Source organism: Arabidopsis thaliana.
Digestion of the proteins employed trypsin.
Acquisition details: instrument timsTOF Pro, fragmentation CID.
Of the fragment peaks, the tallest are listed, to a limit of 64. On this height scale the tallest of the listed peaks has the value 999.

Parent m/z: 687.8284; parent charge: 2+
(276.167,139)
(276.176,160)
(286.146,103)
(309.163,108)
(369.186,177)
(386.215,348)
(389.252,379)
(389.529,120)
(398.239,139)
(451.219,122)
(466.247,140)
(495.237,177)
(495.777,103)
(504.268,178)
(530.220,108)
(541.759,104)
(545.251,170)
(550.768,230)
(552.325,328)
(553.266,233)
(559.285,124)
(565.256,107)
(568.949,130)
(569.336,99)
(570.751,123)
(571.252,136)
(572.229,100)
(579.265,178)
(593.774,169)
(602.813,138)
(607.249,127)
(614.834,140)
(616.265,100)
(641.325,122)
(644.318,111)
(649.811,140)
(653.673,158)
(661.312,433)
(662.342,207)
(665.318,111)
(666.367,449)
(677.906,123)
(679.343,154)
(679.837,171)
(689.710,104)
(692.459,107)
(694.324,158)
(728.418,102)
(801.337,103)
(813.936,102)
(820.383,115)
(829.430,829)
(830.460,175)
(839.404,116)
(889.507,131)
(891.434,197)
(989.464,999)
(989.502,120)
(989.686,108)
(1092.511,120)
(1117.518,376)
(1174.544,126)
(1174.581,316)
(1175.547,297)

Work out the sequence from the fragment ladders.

Given a precursor m/z of 687.8284 and a charge of 2+, the neutral mass equals 1373.642 Da.

From a start of water plus a proton (19.018), the y ions read from the C-terminal end:
y2 276.167: +257.149 = a gap that fits E + K, or R + T (order open)
y3 389.252: +113.085 = L/I
y4 552.325: +163.073 = Y
y5 666.367: +114.042 = N
y6 829.430: +163.063 = Y
y7 989.464: +160.034 = C(+57.02)
y8 1117.518: +128.054 = Q
y9 1174.544: +57.026 = G
Intact peptide (MH+) less the final y ion: 200.11 = a gap that fits L/I + S, or T + V (order open)

These singly charged ions give only part of the sequence: <gap 200.11>GQC(cam)YNYL<gap 257.149>. L stands for leucine or isoleucine, which have the same mass.

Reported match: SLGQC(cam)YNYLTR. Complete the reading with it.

SL weighs 200.116, for the gap of 200.11.
TR weighs 257.149, for the gap of 257.149.
Whole peptide: calculated 1373.640 Da, measured 1373.642.

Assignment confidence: near certain, 99%
Assigned peaks:
276.167  y2 +TR
389.252  y3 +L
552.325  y4 +Y
666.367  y5 +N
829.430  y6 +Y
989.464  y7 +C(cam)
495.237  y7²⁺
1117.518  y8 +Q
1174.544  y9 +G
644.318  y10²⁺ +L
386.215  b4
579.265  y9-NH3²⁺
369.186  b4-NH3